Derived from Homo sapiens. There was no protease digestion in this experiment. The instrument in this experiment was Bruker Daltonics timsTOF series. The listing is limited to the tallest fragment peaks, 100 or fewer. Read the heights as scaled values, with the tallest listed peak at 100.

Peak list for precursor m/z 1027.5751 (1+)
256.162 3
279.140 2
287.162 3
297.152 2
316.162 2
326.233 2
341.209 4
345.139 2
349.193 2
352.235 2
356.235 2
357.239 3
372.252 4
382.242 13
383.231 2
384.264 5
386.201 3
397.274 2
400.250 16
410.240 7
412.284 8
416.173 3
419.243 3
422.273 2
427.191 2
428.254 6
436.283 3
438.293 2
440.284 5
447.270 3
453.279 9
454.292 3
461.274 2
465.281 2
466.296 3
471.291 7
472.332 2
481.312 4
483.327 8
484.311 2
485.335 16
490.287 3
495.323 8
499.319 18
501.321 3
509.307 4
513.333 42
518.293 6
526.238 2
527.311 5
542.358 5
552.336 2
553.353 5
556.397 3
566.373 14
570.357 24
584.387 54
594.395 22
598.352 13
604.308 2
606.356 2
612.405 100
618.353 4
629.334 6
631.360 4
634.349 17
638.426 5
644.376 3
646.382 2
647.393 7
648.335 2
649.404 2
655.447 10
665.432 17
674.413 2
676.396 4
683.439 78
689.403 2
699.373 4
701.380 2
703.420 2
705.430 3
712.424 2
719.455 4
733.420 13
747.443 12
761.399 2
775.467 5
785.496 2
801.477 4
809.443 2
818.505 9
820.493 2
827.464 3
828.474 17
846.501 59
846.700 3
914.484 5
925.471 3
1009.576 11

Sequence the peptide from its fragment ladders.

Since the precursor at m/z 1027.5751 has charge 1+, its neutral mass is 1026.568 Da.

The y series goes from the C-terminus, and its starting value is water plus a proton (19.018):
y2 345.139: +326.121 = maybe Y + Y
y3 416.173: +71.034 = A
y? 699.373: +283.200 = unidentified residues
y? 827.464: +128.091 = K
y? 914.484: +87.020 = S
Mass difference, last y ion to MH+: 113.09 = L/I

The b-ion series, read from the N-terminus, with a start of 1.007 (one proton):
b? 400.250: +399.243 = unidentified residues
b? 513.333: +113.083 = L/I
b? 612.405: +99.072 = V
b? 683.439: +71.034 = A
b? 846.501: +163.062 = Y
Last b ion to MH+ minus water: 163.06 = Y

Given the precursor mass, the b ion at 400.250 and the y ion at 699.373 break bonds that are 71.04 apart: A

Peptide match ISKALVAYY; calc. mass 1026.575 Da. The masses do not tell L from I, so that choice is not read from the ladders.

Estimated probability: 0.99
Annotation:
ion	m/z
b6	612.405
b7	683.439
b8	846.501
b5	513.333
b6-H2O	594.395
b7-H2O	665.432
b8-H2O	828.474
a5	485.335
b4	400.250
b4-H2O	382.242
precursor-H2O	1009.576
a7	655.447
a8	818.505
b5-H2O	495.323
KALV internal	412.284
y8	914.484
a4	372.252
y6	699.373
y3	416.173
y7	827.464
b4-NH3	383.231
y2	345.139